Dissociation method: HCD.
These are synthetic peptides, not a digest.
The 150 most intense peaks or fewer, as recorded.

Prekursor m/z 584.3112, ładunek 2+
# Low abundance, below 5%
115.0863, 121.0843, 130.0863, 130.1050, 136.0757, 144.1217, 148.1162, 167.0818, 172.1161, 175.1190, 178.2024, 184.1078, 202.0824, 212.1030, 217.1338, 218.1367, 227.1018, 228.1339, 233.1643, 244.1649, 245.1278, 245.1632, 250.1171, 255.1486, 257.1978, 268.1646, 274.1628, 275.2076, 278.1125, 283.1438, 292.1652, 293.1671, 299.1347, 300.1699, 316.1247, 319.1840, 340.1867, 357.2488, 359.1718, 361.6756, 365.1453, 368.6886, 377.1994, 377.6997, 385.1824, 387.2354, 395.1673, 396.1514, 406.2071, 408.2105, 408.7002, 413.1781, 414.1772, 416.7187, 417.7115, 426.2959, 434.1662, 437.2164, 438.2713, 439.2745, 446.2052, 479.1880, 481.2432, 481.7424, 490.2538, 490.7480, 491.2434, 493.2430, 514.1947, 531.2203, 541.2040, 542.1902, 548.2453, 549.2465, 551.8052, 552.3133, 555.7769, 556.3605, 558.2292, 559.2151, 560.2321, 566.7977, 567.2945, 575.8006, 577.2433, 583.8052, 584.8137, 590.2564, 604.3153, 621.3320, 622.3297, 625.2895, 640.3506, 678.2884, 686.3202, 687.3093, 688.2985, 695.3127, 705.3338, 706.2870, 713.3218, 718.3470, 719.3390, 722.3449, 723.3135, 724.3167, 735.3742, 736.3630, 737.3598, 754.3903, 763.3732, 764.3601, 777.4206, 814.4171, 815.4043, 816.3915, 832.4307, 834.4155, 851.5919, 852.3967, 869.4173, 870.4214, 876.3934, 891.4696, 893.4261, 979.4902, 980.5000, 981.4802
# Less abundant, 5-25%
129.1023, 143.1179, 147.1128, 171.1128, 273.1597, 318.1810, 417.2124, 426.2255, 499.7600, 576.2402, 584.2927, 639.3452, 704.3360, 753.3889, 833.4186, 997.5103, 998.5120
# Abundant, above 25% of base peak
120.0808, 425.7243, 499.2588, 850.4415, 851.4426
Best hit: GLFPNSNYKK
Estimated confidence: 99%
Mass error: -0.5 ppm
Explained intensity: 88%
Backbone bonds with an ion: 8 of 9
Measured neutral mass: 1166.608 Da
Order taken from the database: G1-L2
Fragment assignments:
850.4415	y7
120.0808	imm(F)
425.7243	y7²⁺
851.4426	y7+i
499.2588	y8²⁺
143.1179	a2
426.2255	y7²⁺+i
171.1128	b2
753.3889	y6
499.7600	y8²⁺+i
997.5103	y8
704.3360	int PNSNYK
639.3452	y5
576.2402	int PNSNY
833.4186	y7-NH3
129.1023	y1-H2O
417.2124	y7-NH3²⁺
147.1128	y1
998.5120	y8+i
318.1810	b3
416.7187	y7-H2O²⁺
121.0843	imm(F)+i
754.3903	y6+i
413.1781	int PNSN
832.4307	y7-H2O
212.1030	int PN
275.2076	y2
490.7480	y8-NH3²⁺
705.3338	int PNSNYK+i
130.0863	y1-NH3
552.3133	y4
217.1338	int FP-CO
438.2713	y3
834.4155	y7-NH3+i
736.3630	y6-NH3
577.2433	int PNSNY+i
490.2538	y8-H2O²⁺
640.3506	y5+i
299.1347	int PNS
417.7115	y7-NH3²⁺+i
292.1652	int YK
245.1278	int FP
377.1994	y6²⁺
479.1880	int NSNY
144.1217	a2+i
202.0824	int NS
365.1453	int SNY
319.1840	b3+i
136.0757	imm(Y)
184.1078	int PN-CO
735.3742	y6-H2O
172.1161	b2+i
979.4902	y8-H2O
257.1978	y2-H2O
621.3320	y5-H2O
575.8006	precursor-NH3²⁺
737.3598	y6-NH3+i
493.2430	int SNYK
622.3297	y5-H2O+i
359.1718	int FPN
414.1772	int PNSN+i
316.1247	int NSN
406.2071	int NYK
278.1125	int NY
876.3934	b8-NH3
293.1671	int YK+i
250.1171	int NY-CO
377.6997	y6²⁺+i
300.1699	b3-H2O
130.1050	y1-H2O+i
148.1162	y1+i
439.2745	y3+i
368.6886	y6-NH3²⁺
446.2052	int FPNS
713.3218	b7-NH3
218.1367	int FP-CO+i